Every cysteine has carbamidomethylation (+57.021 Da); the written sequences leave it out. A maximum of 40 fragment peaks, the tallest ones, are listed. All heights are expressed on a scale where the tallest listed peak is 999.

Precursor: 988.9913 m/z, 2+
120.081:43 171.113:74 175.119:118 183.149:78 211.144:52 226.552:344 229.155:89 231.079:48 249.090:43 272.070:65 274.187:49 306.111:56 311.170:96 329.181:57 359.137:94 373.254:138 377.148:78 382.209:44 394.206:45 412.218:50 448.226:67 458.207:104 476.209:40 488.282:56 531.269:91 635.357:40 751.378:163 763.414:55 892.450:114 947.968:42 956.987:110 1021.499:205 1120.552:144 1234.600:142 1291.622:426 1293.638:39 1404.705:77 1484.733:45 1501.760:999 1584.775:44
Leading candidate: VAGTM(+15.99)PLGNVEEQFDVVR (99%)
Elemental formula: C85H137N23O29S
Calculated mass: 1975.9673 Da
Cleavages seen: 15 of 17
Protein match: 2-oxoacid:ferredoxin oxidoreductase subunit beta (CBS1_03135, A0ABX5QQT6)
Organism: Fervidobacterium changbaicum
Fragment matches:
* 175.119 = y1
* 274.187 = y2
* 373.254 = y3
* 488.282 = y4
* 635.357 = y5
* 763.414 = y6
* 892.450 = y7
* 1021.499 = y8
* 1120.552 = y9
* 1234.600 = y10
* 1291.622 = y11
* 1404.705 = y12
* 1501.760 = y13
* 751.378 = y13^2
* 171.113 = b2
* 329.181 = b4
* 1484.733 = y13-NH3
* 311.170 = b4-H2O
* 412.218 = b5-CH4SO
* 458.207 = b5-H2O
* 956.987 = precursor-CH4SO^2
* 183.149 = int PL-CO
* 211.144 = int PL
* 231.079 = int TM(+15.99)-H2O
* 249.090 = int TM(+15.99)
* 306.111 = int GTM(+15.99)
* 377.148 = int AGTM(+15.99)
* 382.209 = int PLGN
* 120.081 = imm F

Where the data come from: Sample source (organism): Fervidobacterium changbaicum. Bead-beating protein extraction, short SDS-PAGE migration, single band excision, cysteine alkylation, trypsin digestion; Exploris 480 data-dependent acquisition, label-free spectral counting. Conditions of this sample: strain: CBS-1; genome: CP026721. Protein cleavage by trypsin. Analysis was carried out on Orbitrap Exploris 480.